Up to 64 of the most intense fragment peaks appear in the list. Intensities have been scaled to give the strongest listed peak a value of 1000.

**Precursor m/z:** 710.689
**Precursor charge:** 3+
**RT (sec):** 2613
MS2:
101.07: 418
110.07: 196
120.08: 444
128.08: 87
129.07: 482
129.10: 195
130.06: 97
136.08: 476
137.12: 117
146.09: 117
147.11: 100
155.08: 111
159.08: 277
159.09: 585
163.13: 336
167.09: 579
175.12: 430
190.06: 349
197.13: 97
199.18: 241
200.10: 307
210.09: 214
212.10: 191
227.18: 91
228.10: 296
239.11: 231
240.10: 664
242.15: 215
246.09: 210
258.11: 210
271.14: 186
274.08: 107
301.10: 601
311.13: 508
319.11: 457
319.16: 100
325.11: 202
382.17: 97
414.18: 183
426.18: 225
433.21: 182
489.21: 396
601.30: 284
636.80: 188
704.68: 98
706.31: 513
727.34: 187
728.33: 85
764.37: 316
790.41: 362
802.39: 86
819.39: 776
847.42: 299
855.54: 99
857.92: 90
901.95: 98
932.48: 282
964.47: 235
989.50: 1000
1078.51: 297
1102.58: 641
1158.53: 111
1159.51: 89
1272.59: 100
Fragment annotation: y1 (175.12), y6 (601.30), y7 (764.37), y9 (964.47), y10 (1078.51), y11 (1272.59), y11^2+ (636.80), y14^2+ (802.39), y16^2+ (901.95), y15-17^2+ (857.92), b2-18 (239.11), b2-17 (240.10), b3-17 (311.13), b4-17 (382.17), b7-18 (727.34), b7-17 (728.33), a1 (101.07), p-18^3+ (704.68), int. GPG (212.10), int. QAA (271.14), H immonium (110.07), F immonium (120.08), Y immonium (136.08)
Candidate: QQAAQAFIH(cam)NSLYGPGTNR (40%); or another sequence or form (60%)
Precursor neutral mass: 2129.045 Da

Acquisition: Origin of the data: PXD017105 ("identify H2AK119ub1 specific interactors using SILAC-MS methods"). Biological source: Homo sapiens. Conditions of this sample: strain: HEK293T; material: nuclear extract pull-down; extract: mononucleosome pull-down, in-gel digest; bait: H2AK119ub1 mononucleosome and unmodified H2A mononucleosome mixed. For digestion, trypsin was used. The peptide ions were fragmented by HCD; the mass spectrometer was Q Exactive.